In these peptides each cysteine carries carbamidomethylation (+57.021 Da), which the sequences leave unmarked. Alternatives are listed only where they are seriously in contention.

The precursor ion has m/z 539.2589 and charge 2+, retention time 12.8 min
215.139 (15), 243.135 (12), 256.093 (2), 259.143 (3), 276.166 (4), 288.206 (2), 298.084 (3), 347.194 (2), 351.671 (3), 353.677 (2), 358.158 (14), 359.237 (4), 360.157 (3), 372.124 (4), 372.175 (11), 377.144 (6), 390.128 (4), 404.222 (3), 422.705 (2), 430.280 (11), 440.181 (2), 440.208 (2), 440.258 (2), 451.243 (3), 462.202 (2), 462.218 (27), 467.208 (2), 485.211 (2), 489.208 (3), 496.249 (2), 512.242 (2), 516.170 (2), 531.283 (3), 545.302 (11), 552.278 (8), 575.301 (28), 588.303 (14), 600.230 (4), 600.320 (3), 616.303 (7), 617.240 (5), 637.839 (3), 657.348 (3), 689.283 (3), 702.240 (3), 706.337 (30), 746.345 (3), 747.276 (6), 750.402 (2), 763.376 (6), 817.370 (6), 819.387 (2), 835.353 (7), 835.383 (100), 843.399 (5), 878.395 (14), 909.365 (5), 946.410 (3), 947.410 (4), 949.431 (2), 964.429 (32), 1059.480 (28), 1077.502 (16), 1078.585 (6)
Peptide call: LEEMLDEAK 0.99
Molecular formula: C45H76N10O18S | Calculated monoisotopic mass: 1076.5060 Da | Error: -2.5 ppm | Share of listed intensity explained: 59% | Backbone bonds with an ion: 6 of 8 | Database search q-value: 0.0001 | Organism: Akkermansia muciniphila
Marked peaks:
| m/z | ion |
|---|---|
| 347.194 | y3 |
| 462.218 | y4 |
| 575.301 | y5 |
| 706.337 | y6 |
| 353.677 | y6++ |
| 835.383 | y7 |
| 964.429 | y8 |
| 243.135 | b2 |
| 372.175 | b3 |
| 616.303 | b5 |
| 817.370 | y7-H2O |
| 946.410 | y8-H2O |
| 947.410 | y8-NH3 |
| 485.211 | b4-H2O |
| 215.139 | a2 |
| 588.303 | a5 |
| 358.158 | LDE internal |
| 360.157 | MLD internal |

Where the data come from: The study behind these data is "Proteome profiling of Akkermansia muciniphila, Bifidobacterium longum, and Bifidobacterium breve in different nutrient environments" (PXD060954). Derived from Akkermansia muciniphila ATCC BAA-835. Sample details: strain: ATCC BAA-835; treatment: monoculture; medium: BHI base medium; material: cell pellet; time: 24 h. Digested with trypsin. Instrument: timsTOF Pro.